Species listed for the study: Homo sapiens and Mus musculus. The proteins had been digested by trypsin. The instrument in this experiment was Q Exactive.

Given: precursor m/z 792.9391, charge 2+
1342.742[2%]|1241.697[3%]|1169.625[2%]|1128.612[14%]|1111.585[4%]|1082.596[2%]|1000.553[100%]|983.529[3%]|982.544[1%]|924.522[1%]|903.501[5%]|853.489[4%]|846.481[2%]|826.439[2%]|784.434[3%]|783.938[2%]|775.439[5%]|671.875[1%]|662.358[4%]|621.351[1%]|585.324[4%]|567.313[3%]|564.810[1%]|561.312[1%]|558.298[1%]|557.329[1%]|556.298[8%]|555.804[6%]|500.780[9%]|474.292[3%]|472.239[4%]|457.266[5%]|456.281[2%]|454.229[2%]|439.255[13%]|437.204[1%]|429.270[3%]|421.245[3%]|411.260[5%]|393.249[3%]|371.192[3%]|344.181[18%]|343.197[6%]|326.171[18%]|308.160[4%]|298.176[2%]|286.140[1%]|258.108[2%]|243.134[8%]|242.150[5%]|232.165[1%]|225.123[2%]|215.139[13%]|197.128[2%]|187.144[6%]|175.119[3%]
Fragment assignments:
y1	175.12
y5	561.31
y6	662.36
y7	775.44
y8	846.48
y9	903.50
y10	1000.55
y10²⁺	500.78
y11	1128.61
y11²⁺	564.81
y12	1241.70
y12²⁺	621.35
y13	1342.74
y13²⁺	671.88
b2	243.13
b3	344.18
b4	457.27
b5	585.32
y10-H2O	982.54
y10-NH3	983.53
y11-NH3	1111.59
y11-H2O²⁺	555.80
y11-NH3²⁺	556.30
b2-H2O	225.12
b3-H2O	326.17
b4-H2O	439.26
b5-H2O	567.31
a2	215.14
a4	429.27
a5	557.33
precursor-H2O²⁺	783.94
LQ internal	242.15
TLQ internal	343.20
LTLQ internal	456.28
precursor-H2O²⁺ isotope	784.43
Suggested sequence: ELTLQPGALTNSGKR - 0.99
Calculated monoisotopic mass: 1583.8631 Da
Precursor error: +0.3 ppm
Bond coverage: 10 of 14
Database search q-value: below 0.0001
Protein's organism: Homo sapiens
Observed mass: 1583.864 Da
Likely co-fragmented peptide: TTTLSGTAPAAGVVPSR [z=2] - y9 853.49, y10 924.52, y12 1082.60, y13 1169.63